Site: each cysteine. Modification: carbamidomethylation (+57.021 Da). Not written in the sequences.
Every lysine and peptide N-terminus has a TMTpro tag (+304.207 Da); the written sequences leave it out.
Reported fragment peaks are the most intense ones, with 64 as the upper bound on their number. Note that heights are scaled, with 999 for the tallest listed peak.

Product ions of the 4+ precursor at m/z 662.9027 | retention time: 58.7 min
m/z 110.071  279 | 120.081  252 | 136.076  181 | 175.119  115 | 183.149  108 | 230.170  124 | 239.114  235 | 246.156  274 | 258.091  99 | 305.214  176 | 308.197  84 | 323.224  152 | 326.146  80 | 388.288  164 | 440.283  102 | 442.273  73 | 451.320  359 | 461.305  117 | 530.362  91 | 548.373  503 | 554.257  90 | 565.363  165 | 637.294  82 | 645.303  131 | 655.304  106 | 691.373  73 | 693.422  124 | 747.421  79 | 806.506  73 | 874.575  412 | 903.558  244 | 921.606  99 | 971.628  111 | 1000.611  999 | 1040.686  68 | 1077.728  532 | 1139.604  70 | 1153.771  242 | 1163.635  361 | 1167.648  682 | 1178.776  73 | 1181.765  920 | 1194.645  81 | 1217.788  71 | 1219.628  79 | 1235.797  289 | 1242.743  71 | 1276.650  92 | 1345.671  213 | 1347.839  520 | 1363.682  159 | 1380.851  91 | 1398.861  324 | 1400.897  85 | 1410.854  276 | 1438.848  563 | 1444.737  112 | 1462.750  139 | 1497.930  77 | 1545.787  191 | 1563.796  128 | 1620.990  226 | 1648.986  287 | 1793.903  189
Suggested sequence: HKPPLPCPLPPLQNK, 99%
Modified residues: only the fixed ones; Chemical formula: C104[13C]21H205N25[15N]6O28S; Calculated mass: 2647.5818 Da; Error: -0.0 ppm; Explained intensity: 41%; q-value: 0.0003; Protein match: Transcription factor 20 (Tcf20, A0A8I5YBI4); Organism: Rattus norvegicus; Order not fixed by the main ion series: P4-L5, P6-C7, P8-L9
Fragment ions: imm(H) (110.071), cleaved tag (305.214), internal PPL (308.197), b1 (442.273), y1 (451.320), y2 (565.363), y3 (693.422), y4 (806.506), b2 (874.575), y5 (903.558), b3 (971.628), y6 (1000.611), a5 (1153.771), b5 (1181.765), a7 (1410.854), b7 (1438.848), a9 (1620.990), b9 (1648.986)

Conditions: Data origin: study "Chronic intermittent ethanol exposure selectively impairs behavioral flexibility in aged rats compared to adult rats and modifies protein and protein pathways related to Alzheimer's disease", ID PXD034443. The material is from Rattus norvegicus. Recorded for this sample: material: hippocampus; time: young adult (8 weeks old at start); tmt mix: ethanol gavage and water gavage rats; fraction: 21. Digestion was done with trypsin. The mass spectrometer was Q Exactive HF.